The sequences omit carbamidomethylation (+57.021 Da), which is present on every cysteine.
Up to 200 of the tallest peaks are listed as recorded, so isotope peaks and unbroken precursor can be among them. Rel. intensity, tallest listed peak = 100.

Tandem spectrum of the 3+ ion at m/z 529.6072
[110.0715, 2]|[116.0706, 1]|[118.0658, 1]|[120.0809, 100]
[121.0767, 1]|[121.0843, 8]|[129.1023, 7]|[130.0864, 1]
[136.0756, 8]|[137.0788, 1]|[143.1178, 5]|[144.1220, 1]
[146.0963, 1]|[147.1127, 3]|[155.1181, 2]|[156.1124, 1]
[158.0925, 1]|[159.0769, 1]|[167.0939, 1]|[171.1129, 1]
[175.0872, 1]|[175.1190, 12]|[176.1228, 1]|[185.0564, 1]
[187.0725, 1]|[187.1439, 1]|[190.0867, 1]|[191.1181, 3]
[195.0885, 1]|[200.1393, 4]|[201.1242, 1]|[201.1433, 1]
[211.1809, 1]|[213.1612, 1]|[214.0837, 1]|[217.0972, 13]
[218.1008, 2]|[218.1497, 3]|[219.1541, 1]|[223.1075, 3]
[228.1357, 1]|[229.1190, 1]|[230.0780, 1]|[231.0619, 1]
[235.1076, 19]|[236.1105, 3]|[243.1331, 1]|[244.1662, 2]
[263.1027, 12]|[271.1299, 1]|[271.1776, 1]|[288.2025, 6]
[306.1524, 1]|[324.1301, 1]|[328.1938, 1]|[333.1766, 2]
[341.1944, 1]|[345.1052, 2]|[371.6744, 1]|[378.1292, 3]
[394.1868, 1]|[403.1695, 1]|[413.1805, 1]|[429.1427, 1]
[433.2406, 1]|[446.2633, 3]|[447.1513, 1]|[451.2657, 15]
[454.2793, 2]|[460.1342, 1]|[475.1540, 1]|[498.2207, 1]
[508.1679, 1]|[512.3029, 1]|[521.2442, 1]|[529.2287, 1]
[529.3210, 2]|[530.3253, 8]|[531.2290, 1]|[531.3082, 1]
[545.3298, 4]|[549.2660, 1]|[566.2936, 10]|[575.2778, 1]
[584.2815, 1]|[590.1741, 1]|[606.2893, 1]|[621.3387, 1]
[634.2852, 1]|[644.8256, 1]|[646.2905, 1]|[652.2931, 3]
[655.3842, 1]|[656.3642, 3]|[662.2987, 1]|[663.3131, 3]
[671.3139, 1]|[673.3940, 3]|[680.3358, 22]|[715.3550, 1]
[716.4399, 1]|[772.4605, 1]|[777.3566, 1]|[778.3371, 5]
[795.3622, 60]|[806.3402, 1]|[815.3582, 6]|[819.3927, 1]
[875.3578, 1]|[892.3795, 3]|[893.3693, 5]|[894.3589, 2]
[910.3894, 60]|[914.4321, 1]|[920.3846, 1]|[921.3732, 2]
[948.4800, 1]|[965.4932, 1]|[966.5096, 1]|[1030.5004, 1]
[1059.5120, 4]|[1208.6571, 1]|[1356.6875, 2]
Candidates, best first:
* SGDKTYYVQVIDAK, 90%
Modified residues: none
Formula: C71H111N17O24
Monoisotopic mass: 1585.7988 Da
Error: +0.6 ppm
Share of listed intensity explained: 11%
Bonds covered: 8 of 13
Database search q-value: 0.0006
Observed mass: 1585.800 Da
Order not fixed by the main ion series: S1-Y6
Fragment annotation: imm. Y (136.0756); y1-H2O (129.1023); b7 (815.3582); y5 (545.3298); y2-H2O (200.1393); y1 (147.1127); y2 (218.1497); y6-NH3 (656.3642); b6 (652.2931); y6 (673.3940); y4 (446.2633); y3 (333.1766); b6-H2O (634.2852); y7 (772.4605); y1-NH3 (130.0864); b8 (914.4321); y6-H2O++ (328.1938); y2-H2O 13C (201.1433); y6-H2O (655.3842); imm. Y 13C (137.0788); y2 13C (219.1541); y3++ (167.0939); y2-NH3 (201.1242)

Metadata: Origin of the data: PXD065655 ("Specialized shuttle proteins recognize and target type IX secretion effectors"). Taxonomy: Flavobacterium johnsoniae. Recorded for this sample: strain: CJ1827 (streptomycin-resistant derivative of ATCC 17061); material: cell lysate; medium: Casitone Yeast Extract (CYE); extract: anti-GFP co-immunoprecipitation after DSSO cross-linking. Digestion was done with trypsin. The data come from Q Exactive Plus. Fragment peaks have been charge-reduced to 1+ wherever their charge could be determined.